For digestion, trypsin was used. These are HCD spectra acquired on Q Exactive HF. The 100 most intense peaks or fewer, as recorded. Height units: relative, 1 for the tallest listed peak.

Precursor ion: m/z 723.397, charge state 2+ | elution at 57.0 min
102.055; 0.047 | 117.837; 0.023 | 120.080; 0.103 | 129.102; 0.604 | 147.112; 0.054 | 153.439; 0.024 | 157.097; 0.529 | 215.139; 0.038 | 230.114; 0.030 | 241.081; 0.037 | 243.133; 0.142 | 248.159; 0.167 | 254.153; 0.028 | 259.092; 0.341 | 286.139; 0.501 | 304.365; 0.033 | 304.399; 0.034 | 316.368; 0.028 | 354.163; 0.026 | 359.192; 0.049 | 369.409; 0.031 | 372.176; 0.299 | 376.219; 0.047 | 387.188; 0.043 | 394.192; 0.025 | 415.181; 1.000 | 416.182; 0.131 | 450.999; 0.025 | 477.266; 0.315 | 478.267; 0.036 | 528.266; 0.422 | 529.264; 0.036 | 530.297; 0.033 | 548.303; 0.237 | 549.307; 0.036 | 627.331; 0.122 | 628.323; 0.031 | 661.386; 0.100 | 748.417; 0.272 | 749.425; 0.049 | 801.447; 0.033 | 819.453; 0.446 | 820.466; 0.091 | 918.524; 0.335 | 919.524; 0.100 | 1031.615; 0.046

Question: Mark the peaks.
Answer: 147.112 [y1], 248.159 [y2], 376.219 [y3], 477.266 [y4], 548.303 [y5], 661.386 [y6], 748.417 [y7], 819.453 [y8], 918.524 [y9], 1031.615 [y10], 157.097 [b1], 286.139 [b2], 415.181 [b3], 528.266 [b4], 627.331 [b5], 359.192 [y3-NH3], 530.297 [y5-H2O], 801.447 [y8-H2O], 129.102 [a1], 387.188 [a3], 215.139 [internal EL-CO], 230.114 [internal TQ], 241.081 [internal EE-H2O], 243.133 [internal EL], 259.092 [internal EE], 354.163 [internal EEL-H2O], 372.176 [internal EEL], 102.055 [imm E], 416.182 [b3 isotope], 478.267 [y4 isotope], 529.264 [b4 isotope], 549.307 [y5 isotope], 749.425 [y7 isotope], 919.524 [y9 isotope]

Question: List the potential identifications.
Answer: [Carbamyl]-IEELVASIATQTK, probability 90%

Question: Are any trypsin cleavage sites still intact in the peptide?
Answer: No missed cleavages.

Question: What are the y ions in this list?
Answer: y1, y2, y3, y4, y5, y6, y7, y8, y9 and y10.

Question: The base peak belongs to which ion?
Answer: m/z 415.181 corresponds to b3, i.e. the first 3 residues (IEE), charge 1+.